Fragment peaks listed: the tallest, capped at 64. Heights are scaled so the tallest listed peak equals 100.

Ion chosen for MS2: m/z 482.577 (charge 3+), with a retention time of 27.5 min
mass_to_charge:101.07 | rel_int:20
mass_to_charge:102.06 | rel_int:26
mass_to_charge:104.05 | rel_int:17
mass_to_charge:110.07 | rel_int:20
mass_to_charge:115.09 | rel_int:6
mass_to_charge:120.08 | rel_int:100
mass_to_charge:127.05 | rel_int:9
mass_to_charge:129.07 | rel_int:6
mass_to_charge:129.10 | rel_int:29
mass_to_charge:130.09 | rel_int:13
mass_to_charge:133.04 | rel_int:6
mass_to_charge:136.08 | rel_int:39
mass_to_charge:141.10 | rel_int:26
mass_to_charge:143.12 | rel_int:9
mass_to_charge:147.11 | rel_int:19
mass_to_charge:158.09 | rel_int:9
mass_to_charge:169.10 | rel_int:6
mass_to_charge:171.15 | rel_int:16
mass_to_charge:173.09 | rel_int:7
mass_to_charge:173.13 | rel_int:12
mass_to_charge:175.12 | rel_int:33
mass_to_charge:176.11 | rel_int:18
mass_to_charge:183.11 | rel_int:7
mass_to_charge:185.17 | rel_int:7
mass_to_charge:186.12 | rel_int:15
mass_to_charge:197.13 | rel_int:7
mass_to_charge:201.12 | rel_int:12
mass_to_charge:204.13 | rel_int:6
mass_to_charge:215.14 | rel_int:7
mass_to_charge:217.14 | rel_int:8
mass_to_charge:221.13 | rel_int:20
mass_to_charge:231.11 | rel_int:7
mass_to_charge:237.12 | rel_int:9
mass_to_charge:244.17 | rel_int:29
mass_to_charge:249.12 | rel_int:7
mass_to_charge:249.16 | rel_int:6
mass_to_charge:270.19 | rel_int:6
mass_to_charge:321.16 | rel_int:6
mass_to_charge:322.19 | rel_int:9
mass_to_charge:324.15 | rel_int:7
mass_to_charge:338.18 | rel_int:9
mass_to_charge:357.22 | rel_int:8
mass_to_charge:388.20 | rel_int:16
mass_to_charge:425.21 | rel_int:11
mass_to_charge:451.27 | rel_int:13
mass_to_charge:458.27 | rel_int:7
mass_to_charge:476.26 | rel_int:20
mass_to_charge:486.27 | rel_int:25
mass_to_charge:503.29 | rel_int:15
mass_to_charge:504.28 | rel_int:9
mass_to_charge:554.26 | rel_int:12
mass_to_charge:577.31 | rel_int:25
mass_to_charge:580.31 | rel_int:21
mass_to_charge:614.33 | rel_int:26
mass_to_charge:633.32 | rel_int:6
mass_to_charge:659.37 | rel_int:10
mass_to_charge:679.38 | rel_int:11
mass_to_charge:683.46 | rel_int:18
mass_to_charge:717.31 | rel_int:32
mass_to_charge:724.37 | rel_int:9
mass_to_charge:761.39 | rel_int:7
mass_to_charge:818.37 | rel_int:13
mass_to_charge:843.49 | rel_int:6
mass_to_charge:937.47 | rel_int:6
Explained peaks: y1+ (175.12), y2+ (338.18), y3+ (451.27), y4+ (580.31), y5+ (679.38), y7+ (937.47), y1-NH3+ (158.09), y2-NH3+ (321.16), Imm-E (102.06), Imm-H (110.07), Imm-Y (136.08)
Proposed sequence: K[+57.0215]WHEEVEIYR, 45%; alternatively [+57.0215]-KWHEEVEIYR, 45%
These differ only in where the modification sits.
Protein match: Apolipoprotein A-I (APOA1, P15497)
Protein positions: 130-139
Measured neutral mass: 1444.709 Da

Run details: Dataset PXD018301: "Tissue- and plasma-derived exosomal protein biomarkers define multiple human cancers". The study's record names Homo sapiens and Mus musculus. The proteins had been digested by trypsin. Tandem mass spectra were obtained by HCD.